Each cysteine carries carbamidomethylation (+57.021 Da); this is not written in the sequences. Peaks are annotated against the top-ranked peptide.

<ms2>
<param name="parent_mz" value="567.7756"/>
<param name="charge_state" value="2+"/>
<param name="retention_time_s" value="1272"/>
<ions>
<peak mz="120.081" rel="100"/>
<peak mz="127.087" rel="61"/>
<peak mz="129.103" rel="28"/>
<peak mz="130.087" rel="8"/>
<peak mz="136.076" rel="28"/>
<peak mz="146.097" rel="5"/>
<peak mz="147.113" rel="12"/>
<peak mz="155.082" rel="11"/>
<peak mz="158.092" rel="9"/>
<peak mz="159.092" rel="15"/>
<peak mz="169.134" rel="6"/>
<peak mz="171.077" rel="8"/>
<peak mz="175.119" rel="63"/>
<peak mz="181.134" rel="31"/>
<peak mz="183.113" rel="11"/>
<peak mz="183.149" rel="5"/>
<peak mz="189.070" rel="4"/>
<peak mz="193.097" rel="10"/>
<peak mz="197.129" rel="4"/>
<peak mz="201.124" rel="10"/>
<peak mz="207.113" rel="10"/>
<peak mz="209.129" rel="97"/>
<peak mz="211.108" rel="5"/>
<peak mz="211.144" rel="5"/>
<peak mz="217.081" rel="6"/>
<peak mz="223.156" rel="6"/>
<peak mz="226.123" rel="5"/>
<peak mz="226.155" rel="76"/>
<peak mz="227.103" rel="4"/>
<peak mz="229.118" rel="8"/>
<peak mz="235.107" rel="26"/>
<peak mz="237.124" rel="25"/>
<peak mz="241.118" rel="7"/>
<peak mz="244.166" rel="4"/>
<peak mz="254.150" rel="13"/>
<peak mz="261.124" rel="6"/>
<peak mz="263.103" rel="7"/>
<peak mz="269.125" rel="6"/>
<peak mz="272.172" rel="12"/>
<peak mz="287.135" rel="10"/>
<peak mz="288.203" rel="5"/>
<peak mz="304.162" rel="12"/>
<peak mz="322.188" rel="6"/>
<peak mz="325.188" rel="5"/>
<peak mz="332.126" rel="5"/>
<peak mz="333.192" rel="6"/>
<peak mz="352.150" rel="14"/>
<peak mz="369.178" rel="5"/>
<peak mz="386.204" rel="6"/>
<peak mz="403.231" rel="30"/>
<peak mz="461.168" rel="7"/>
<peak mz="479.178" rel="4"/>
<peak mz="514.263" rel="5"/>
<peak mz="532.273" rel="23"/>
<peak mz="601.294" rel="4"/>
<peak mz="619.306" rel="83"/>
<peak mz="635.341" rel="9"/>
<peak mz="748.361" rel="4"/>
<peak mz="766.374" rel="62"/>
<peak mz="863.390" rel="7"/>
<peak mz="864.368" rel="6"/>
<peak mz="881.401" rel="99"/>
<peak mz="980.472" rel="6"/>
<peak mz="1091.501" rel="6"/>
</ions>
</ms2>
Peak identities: 175.12 y1 +R, 304.16 y2 +E, 403.23 y3 +V, 532.27 y4 +E, 619.31 y5 +S, 766.37 y6 +F, 881.40 y7 +D, 980.47 y8 +V, 155.08 b1 +(+26.02)-Q, 254.15 b2 +V, 369.18 b3 +D, 158.09 y1-NH3, 287.14 y2-NH3, 386.20 y3-NH3, 514.26 y4-H2O, 601.29 y5-H2O, 748.36 y6-H2O, 863.39 y7-H2O, 864.37 y7-NH3, 237.12 b2-NH3, 352.15 b3-NH3, 127.09 a1, 226.16 a2, 201.12 internal EV-CO, 207.11 internal FS-CO, 211.11 internal EV-H2O, 217.08 internal SE, 229.12 internal EV, 235.11 internal FS, 263.10 internal DF, 479.18 internal DFSE, 120.08 immonium F
Candidates:
#1 (+26.02)-QVDFSEVER	0.90
Modifications: an acetaldehyde adduct on the N-terminus
Calculated mass: 1133.5353 Da
Mass error: +1.2 ppm
Bond coverage: 8 of 8
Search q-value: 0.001
Neutral mass: 1133.537 Da

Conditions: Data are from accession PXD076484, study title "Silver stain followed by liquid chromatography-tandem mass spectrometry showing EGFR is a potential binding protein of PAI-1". The specimen is from Homo sapiens. Experimental condition: strain: Panc-1; material: pancreatic ductal adenocarcinoma cells; treatment: pull-down with bait Flag-PAI-1; extract: anti-Flag immunoprecipitate. Proteolysis: trypsin. The mass spectrometer used was Q Exactive Plus, with HCD as the fragmentation method.